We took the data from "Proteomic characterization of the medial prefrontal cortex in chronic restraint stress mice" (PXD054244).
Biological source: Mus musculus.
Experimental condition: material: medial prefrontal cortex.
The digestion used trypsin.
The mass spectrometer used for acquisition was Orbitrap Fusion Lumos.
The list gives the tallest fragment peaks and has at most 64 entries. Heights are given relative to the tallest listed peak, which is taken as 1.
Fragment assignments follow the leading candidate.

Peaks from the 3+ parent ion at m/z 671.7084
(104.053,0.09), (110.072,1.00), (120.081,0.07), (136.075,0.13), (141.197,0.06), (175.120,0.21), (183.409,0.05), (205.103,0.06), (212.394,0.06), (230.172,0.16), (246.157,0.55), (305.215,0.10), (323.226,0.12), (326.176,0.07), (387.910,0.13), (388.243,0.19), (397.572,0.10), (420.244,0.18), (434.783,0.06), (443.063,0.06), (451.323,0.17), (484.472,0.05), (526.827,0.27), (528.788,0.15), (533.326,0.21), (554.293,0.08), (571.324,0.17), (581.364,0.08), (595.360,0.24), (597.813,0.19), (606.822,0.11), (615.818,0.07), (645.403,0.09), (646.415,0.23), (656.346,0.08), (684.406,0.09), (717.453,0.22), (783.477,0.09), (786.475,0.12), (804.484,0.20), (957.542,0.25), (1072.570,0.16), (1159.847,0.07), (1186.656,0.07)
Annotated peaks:
175.120: y1+ +R
246.157: y2+ +A
571.324: y5+ +PLD
684.406: y6+ +I
783.477: y7+ +V
957.542: y9+ +SS
1072.570: y10+ +D
420.244: b1+ +(tmtpro)-D
533.326: b2+ +I
646.415: b3+ +L
717.453: b4+ +A
804.484: b5+ +S
528.788: b7++ +HD
615.818: b9++ +SS
554.293: y5-NH3+
786.475: b5-H2O+
606.822: b9-H2O++
656.346: b10-H2O++
110.072: immonium H
305.215: tag ion
Possible peptides:
#1 (tmtpro)-DILASHDSSVIPLDAR, probability 99%
Mods: a TMTpro tag on the N-terminus
Calculated monoisotopic mass: 2012.0863 Da
Matched intensity: 62%
Taxon: Mus musculus
Neutral mass: 2012.103 Da
Residues the ladder does not order: P12-D14